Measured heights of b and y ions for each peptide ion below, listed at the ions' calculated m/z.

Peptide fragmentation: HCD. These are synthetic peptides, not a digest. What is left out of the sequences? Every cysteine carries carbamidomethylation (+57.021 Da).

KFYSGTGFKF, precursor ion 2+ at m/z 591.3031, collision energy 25
166.086 125 y(1)
276.171 219 b(2)
294.181 219 y(2)
439.234 94 b(3)
441.250 31 y(3)
498.271 62 y(4)
508.764 109 b(9) 2+
526.266 47 b(4)
583.287 328 b(5)
599.319 31 y(5)
656.340 109 y(6)
684.335 78 b(6)
741.357 187 b(7)
743.372 219 y(7)
888.425 999 b(8)
906.436 749 y(8)
1016.520 156 b(9)
1053.504 812 y(9)

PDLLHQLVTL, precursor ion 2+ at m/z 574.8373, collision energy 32
132.102 280 y(1)
213.087 210 b(2)
233.150 999 y(2)
326.171 170 b(3)
332.218 20 y(3)
352.690 579 b(6) 2+
409.232 250 b(7) 2+
439.255 50 b(4)
458.766 40 b(8) 2+
576.314 200 b(5)
704.373 310 b(6)
710.420 30 y(6)
817.457 310 b(7)
916.525 120 b(8)

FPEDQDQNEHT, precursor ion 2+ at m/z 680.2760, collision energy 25
245.128 105 b(2)
257.124 105 y(2)
374.171 53 b(3)
489.198 105 b(4)
606.742 999 y(10) 2+
620.747 315 b(10) 2+
628.269 53 y(5)
732.284 53 b(6)
743.295 105 y(6)
871.354 53 y(7)
986.381 158 y(8)
1103.428 105 b(9)
1115.424 210 y(9)

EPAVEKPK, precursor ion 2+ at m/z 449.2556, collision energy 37
147.113 120 y(1)
227.103 10 b(2)
244.166 999 y(2)
300.689 20 y(5) 2+
336.208 10 y(6) 2+
372.261 230 y(3)
384.734 40 y(7) 2+
397.208 20 b(4)
501.303 350 y(4)
600.372 210 y(5)
671.409 330 y(6)
751.398 10 b(7)

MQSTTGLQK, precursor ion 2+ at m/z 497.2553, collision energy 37
147.113 370 y(1)
260.106 350 b(2)
273.666 10 y(5) 2+
275.171 400 y(2)
347.138 100 b(3)
388.255 140 y(3)
445.277 450 y(4)
546.325 430 y(5)
647.372 220 y(6)
734.404 999 y(7)
862.463 80 y(8)

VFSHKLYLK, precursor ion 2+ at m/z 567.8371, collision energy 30
147.113 999 y(1)
247.144 444 b(2)
260.197 148 y(2)
401.253 111 y(6) 2+
423.260 148 y(3)
444.769 962 y(7) 2+
518.303 740 y(8) 2+
599.330 111 b(5)
664.439 333 y(5)
712.414 259 b(6)
801.498 148 y(6)
875.477 185 b(7)
888.530 851 y(7)
988.561 296 b(8)
1035.599 111 y(8)

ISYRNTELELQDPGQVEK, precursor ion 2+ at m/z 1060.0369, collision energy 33
147.113 70 y(1)
276.155 70 y(2)
375.224 130 y(3)
503.282 10 y(4)
520.288 20 b(4)
553.777 10 b(9) 2+
560.304 20 y(5)
657.357 999 y(6)
772.384 50 y(7)
864.421 100 b(7)
977.505 20 b(8)
1106.548 140 b(9)
1219.632 20 b(10)
1347.690 80 b(11)
1462.717 460 b(12)
1616.792 20 b(14)

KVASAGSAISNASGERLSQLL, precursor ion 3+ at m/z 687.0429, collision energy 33
132.102 400 y(1)
228.171 50 b(2)
245.186 440 y(2)
299.208 110 b(3)
336.687 80 b(8) 2+
373.245 30 y(3)
386.240 30 b(4)
393.229 60 b(9) 2+
436.745 100 b(10) 2+
457.277 130 b(5)
458.267 50 y(8) 2+
493.767 30 b(11) 2+
514.298 50 b(6)
529.285 220 b(12) 2+
601.330 150 b(7)
672.367 999 b(8)
729.462 70 y(6)
743.884 140 b(16) 2+
785.452 440 b(9)
800.426 90 b(17) 2+
843.942 250 b(18) 2+
858.504 100 y(7)
872.484 180 b(10)
907.971 819 b(19) 2+
915.526 519 y(8)
964.513 110 b(20) 2+
986.527 140 b(11)
1002.558 719 y(9)
1057.564 60 b(12)
1073.595 210 y(10)
1144.596 50 b(13)
1187.638 110 y(11)
1274.670 110 y(12)
1330.660 40 b(15)

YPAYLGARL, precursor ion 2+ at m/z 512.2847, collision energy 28
261.123 160 b(2)
332.160 190 b(3)
359.240 10 y(3)
416.262 270 y(4)
430.753 999 y(8) 2+
446.737 10 b(8) 2+
495.224 50 b(4)
529.346 280 y(5)
608.308 20 b(5)
692.409 340 y(6)
763.446 500 y(7)
860.499 160 y(8)